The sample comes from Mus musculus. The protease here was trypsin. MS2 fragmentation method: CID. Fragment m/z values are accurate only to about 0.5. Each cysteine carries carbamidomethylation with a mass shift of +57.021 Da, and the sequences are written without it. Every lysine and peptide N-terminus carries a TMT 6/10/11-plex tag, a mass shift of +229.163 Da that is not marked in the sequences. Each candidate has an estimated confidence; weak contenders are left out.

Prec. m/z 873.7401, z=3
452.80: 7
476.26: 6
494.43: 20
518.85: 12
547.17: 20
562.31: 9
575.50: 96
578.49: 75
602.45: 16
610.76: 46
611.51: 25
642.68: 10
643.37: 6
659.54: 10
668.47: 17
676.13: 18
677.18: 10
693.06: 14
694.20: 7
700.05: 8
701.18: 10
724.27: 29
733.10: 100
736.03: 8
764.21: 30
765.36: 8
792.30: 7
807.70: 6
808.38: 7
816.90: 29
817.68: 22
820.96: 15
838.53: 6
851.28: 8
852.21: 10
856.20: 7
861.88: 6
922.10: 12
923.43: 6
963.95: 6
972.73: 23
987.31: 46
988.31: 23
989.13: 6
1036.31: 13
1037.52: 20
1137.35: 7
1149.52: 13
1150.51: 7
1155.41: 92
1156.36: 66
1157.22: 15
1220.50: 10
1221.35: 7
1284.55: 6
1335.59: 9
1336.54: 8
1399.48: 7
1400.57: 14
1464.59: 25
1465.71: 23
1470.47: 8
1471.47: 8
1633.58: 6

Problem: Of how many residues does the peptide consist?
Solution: It has 24 residues.

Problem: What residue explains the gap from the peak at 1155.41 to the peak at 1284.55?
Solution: A residue mass of 129.04, that of glutamate (E), matches the observed gap of 129.14.

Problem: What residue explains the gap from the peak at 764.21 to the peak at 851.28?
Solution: Spacing 87.07 -> serine (S), residue mass 87.03.

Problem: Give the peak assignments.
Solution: 476.26 y4, 547.17 y5, 676.13 y6, 987.31 y9, 1155.41 y11, 578.49 y11²⁺, 1284.55 y12, 642.68 y12²⁺, 1399.48 y13, 700.05 y13²⁺, 1470.47 y14, 736.03 y14²⁺, 792.30 y15²⁺, 562.31 b4, 764.21 b6, 851.28 b7, 1036.31 b9, 518.85 b9²⁺, 1149.52 b10, 1220.50 b11, 610.76 b11²⁺, 1335.59 b12, 668.47 b12²⁺, 1464.59 b13, 733.10 b13²⁺, 816.90 b15²⁺, 972.73 b18²⁺, 807.70 b15-H2O²⁺, 765.36 b6+i, 988.31 y9+i, 1150.51 b10+i, 1156.36 y11+i, 1221.35 b11+i, 1336.54 b12+i, 1465.71 b13+i, 1471.47 y14+i

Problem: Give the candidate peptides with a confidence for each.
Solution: SSSAMASANLADEPAPDVEAEDGR (very high)